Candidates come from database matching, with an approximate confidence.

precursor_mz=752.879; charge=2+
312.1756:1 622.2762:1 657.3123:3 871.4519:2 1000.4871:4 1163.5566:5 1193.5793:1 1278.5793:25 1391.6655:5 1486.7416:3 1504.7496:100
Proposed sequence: LIDYEK(+86.04)MVDHR (90%)
Mods: hydroxyisobutyrylation on K6
Backbone bonds with an ion: 7 of 10
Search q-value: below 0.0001
Source protein: Alpha-aminoadipic semialdehyde synthase, mitochondrial (Aass, Q99K67)
Protein positions: 133-143
Fragment matches:
312.1756 y2
657.3123 y5
871.4519 y6
1000.4871 y7
1163.5566 y8
1278.5793 y9
1391.6655 y10
1193.5793 b9
1504.7496 parent
622.2762 int(DYEK(+86.04))

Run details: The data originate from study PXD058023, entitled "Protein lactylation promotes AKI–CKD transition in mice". In terms of species, the sample is from Mus musculus. The sample: material: kidney. The digesting enzyme was trypsin. Run on timsTOF Pro. Note that fragments of known charge are reported as if singly charged.